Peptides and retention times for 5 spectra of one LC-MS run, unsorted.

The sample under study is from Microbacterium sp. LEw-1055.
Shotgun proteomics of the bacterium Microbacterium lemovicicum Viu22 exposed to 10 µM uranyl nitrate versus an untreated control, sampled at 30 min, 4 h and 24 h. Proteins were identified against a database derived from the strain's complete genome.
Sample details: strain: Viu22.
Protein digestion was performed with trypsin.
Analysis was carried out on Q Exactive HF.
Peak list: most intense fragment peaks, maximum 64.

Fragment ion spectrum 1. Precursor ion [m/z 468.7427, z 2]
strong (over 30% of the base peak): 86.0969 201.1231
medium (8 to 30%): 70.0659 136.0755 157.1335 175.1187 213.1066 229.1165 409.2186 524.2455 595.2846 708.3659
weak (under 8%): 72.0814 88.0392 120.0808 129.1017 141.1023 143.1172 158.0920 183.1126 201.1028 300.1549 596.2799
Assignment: DLLADYAR
Estimated confidence: 99%
Peak identities: {"y1": 175.1187, "y3": 409.2186, "y4": 524.2455, "y5": 595.2846, "y6": 708.3659, "b2": 229.1165, "y1-NH3": 158.0920, "a1": 88.0392, "a2": 201.1231, "int. LAD": 300.1549, "immonium L/I": 86.0969, "immonium Y": 136.0755}
Retention time: 66.4 min

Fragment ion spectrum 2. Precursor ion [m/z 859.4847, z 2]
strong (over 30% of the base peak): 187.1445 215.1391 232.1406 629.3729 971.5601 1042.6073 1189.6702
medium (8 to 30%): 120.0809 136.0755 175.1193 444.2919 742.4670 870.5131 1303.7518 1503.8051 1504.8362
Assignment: TIGGSLFATQLGQVIGR
Estimated confidence: 99%
Peak identities: {"y1": 175.1193, "y2": 232.1406, "y4": 444.2919, "y6": 629.3729, "y7": 742.4670, "y8": 870.5131, "y9": 971.5601, "y10": 1042.6073, "y11": 1189.6702, "y15": 1503.8051, "b2": 215.1391, "a2": 187.1445, "immonium F": 120.0809}
Retention time: 104.5 min

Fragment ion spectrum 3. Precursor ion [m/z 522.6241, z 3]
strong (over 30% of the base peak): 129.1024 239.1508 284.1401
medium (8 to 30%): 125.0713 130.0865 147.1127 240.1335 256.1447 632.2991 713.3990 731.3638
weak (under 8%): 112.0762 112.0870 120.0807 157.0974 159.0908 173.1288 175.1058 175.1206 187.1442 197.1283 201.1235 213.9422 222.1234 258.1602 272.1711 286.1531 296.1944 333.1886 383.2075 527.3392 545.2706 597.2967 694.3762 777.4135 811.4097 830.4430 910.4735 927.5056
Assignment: QKPWVVDGEVRPR
Estimated confidence: 99%
Peak identities: {"y1": 175.1206, "y2": 272.1711, "y4": 527.3392, "y6": 713.3990, "y8": 927.5056, "b8": 910.4735, "y7-NH3": 811.4097, "b2-H2O": 239.1508, "b2-NH3": 240.1335, "b2-H2O^2": 120.0807, "int. PWV": 383.2075, "immonium R-NH3": 112.0870, "immonium W": 159.0908}
Retention time: 38.0 min

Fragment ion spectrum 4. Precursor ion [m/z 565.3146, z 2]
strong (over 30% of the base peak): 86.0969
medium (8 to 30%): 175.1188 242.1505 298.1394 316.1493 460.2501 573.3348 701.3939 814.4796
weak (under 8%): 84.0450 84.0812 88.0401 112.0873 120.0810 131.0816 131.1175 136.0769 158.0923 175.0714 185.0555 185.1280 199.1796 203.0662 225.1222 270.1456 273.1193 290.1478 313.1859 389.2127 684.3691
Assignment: DSILQLAVDR
Estimated confidence: 99%
Peak identities: {"y1": 175.1188, "y2": 290.1478, "y3": 389.2127, "y4": 460.2501, "y5": 573.3348, "y6": 701.3939, "y7": 814.4796, "b2": 203.0662, "b3": 316.1493, "y1-NH3": 158.0923, "y2-NH3": 273.1193, "y6-NH3": 684.3691, "b2-H2O": 185.0555, "b3-H2O": 298.1394, "a1": 88.0401, "a2": 175.0714, "int. LA": 185.1280, "int. LQ": 242.1505, "int. QLA": 313.1859, "immonium Q-NH3": 84.0450, "immonium L/I": 86.0969, "immonium R-NH3": 112.0873}
Retention time: 86.2 min

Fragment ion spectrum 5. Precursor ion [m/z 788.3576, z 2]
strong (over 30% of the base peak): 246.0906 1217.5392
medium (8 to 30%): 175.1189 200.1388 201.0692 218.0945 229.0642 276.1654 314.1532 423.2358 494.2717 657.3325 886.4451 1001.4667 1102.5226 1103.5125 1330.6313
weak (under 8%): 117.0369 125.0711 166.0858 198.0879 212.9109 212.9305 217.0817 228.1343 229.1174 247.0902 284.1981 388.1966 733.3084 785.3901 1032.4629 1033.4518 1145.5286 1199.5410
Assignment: MNIDTDTQYAFTR
Estimated confidence: 99%
Peak identities: {"y1": 175.1189, "y2": 276.1654, "y3": 423.2358, "y4": 494.2717, "y5": 657.3325, "y6": 785.3901, "y7": 886.4451, "y8": 1001.4667, "y9": 1102.5226, "y10": 1217.5392, "y11": 1330.6313, "b2": 246.0906, "y10-H2O": 1199.5410, "b2-NH3": 229.0642, "a2": 218.0945, "int. NI-CO": 200.1388, "int. DT": 217.0817, "int. NI": 228.1343, "int. ID": 229.1174}
Retention time: 68.5 min